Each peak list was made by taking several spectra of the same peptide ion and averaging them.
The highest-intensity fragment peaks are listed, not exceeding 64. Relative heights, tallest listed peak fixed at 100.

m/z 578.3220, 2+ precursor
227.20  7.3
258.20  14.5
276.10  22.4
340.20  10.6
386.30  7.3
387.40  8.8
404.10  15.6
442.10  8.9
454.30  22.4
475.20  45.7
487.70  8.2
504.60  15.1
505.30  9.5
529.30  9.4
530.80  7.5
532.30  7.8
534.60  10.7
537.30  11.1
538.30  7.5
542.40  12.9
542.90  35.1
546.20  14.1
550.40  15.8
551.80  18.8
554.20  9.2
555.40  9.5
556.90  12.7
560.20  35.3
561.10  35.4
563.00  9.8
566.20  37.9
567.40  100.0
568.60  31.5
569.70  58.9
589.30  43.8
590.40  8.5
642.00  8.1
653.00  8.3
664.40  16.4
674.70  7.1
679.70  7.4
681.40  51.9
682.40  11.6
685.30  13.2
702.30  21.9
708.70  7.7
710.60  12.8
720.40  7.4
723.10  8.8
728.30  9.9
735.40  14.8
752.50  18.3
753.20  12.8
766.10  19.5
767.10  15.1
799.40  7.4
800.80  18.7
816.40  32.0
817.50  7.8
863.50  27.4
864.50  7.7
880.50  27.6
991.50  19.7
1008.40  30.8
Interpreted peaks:
ion	m/z
y2+	276.10
y3+	404.10
y4+	475.20
y5+	589.30
y6+	702.30
y7+	816.40
b2+	227.20
b3+	340.20
b4+	454.30
b5+	567.40
b6+	681.40
b7+	752.50
b8+	880.50
y3-H2O+	386.30
y6-NH3+	685.30
y7-NH3+	799.40
b5-NH3+	550.40
b6-NH3+	664.40
b7-NH3+	735.40
b8-NH3+	863.50
b9-NH3+	991.50
precursor-H2O++	569.70
b5+ M+1	568.60
y5+ M+1	590.40
b6+ M+1	682.40
y7+ M+1	817.50
b8-NH3+ M+1	864.50
Interpretation: ILLNLNAQQE
Chance of being right: 99%
Mods: none; Chemical formula: C50H86N14O17; Calculated monoisotopic mass: 1154.6295 Da; Matched intensity: 56%; Protein: ADP-ribosylation factor guanine nucleotide-exchange factor sec72 (sec72, Q9P7V5); Protein's organism: Schizosaccharomyces pombe; Residues whose order the peaks leave open: Q9-E10

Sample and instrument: Sample source (organism): Schizosaccharomyces pombe. Fragmentation type: CID. The fragment scans are low resolution (about ±0.5 m/z).